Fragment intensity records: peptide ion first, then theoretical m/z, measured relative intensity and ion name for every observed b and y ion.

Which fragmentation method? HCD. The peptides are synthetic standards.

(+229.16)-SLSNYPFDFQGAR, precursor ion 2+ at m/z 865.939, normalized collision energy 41
175.119 420 y1
246.156 40 y2
303.178 100 y3
317.202 569 b1
430.286 260 b2
431.236 60 y4
517.318 280 b3
578.305 999 y5
631.361 629 b4
693.331 60 y6
794.425 310 b5
840.400 30 y7
891.477 10 b6
937.453 190 y8
1038.546 20 b7
1100.516 60 y9
1153.573 80 b8
1214.559 30 y10
1301.591 60 y11
1414.675 30 y12

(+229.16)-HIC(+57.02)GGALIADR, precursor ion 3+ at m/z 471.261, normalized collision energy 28
175.119 320 y1
184.118 30 b1++
237.637 70 y4++
240.660 40 b2++
290.146 60 y2
294.179 60 y5++
320.676 340 b3++
349.186 210 b4++
361.183 689 y3
367.229 889 b1
377.697 999 b5++
413.216 879 b6++
466.735 150 y9++
469.758 190 b7++
474.267 949 y4
480.313 529 b2
523.277 20 y10++
526.300 20 b8++
587.351 470 y5
640.344 40 b3
658.388 140 y6
697.365 30 b4
715.410 170 y7
754.387 90 b5
772.431 470 y8
825.424 240 b6
932.462 110 y9
938.508 90 b7

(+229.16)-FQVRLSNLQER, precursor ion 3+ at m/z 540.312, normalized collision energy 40
175.119 999 y1
304.162 100 y2
377.239 290 b1
380.737 180 b4++
432.220 150 y3
437.279 20 b5++
480.795 80 b6++
505.297 679 b2
508.286 40 y8++
537.817 659 b7++
545.304 170 y4
557.820 50 y9++
594.359 160 b8++
604.366 220 b3
621.849 80 y10++
658.388 190 b9++
659.347 190 y5
722.909 140 b10++
746.379 480 y6
859.463 330 y7
960.583 10 b6
1015.564 20 y8
1074.626 50 b7
1114.633 10 y9
1187.710 20 b8

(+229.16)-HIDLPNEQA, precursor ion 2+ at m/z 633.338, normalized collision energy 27
218.114 160 y2
347.156 40 y3
354.716 70 b4++
367.229 50 b1
403.242 110 b5++
460.264 210 b6++
480.313 70 b2
524.785 599 b7++
558.252 310 y5
588.814 380 b8++
595.340 280 b3
671.336 40 y6
708.424 999 b4
805.477 30 b5
919.520 170 b6
1048.562 280 b7

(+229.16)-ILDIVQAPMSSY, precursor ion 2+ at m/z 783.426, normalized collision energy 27
182.081 40 y1
269.113 40 y2
356.145 50 y3
571.365 70 b3
584.238 450 y5
655.276 110 y6
684.449 160 b4
783.518 320 b5
911.576 400 b6
982.613 999 b7
1210.707 100 b9
1297.739 30 b10

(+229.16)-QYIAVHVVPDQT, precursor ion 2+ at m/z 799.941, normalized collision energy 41
120.066 10 y1
248.124 40 y2
358.229 190 b1
363.151 20 y3
460.204 70 y4
471.274 150 b6++
520.808 10 b7++
521.292 300 b2
559.272 10 y5
634.376 380 b3
705.413 999 b4
804.482 869 b5
941.541 110 b6
1040.609 20 b7

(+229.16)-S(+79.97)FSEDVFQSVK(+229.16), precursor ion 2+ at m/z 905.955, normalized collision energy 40
376.276 999 y1
397.169 180 b1
475.344 290 y2
562.376 470 y3
634.340 50 y9++
690.435 210 y4
837.503 250 y5
875.339 90 b5
936.572 160 y6
974.407 30 b6
1051.599 70 y7
1121.475 20 b7
1180.641 20 y8
1267.673 50 y9
1414.742 30 y10

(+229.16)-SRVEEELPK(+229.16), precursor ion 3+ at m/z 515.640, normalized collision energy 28
237.168 370 y2++
286.690 20 b3++
293.710 40 y3++
317.202 20 b1
351.211 270 b4++
376.276 100 y1
415.732 340 b5++
473.328 999 y2
480.253 859 b6++
536.795 749 b7++
585.322 40 b8++
586.413 160 y3
715.455 60 y4
830.457 10 b5
844.498 50 y5
959.500 30 b6
1072.584 40 b7

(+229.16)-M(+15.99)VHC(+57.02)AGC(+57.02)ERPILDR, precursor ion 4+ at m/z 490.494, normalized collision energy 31
175.119 250 y1
290.146 10 y2
307.170 180 b3++
377.206 110 b1
385.238 50 y6++
387.185 90 b4++
403.230 40 y3
422.704 30 b5++
449.548 130 y11+++
449.759 20 y7++
451.215 20 b6++
476.274 150 b2
495.235 110 y12+++
516.314 10 y4
519.583 20 b11+++
528.257 20 y13+++
529.774 40 y8++
531.230 20 b7++
558.285 420 y9++
593.803 709 y10++
595.620 100 b13+++
595.751 20 b8++
613.367 200 y5
673.819 999 y11++
742.348 40 y12++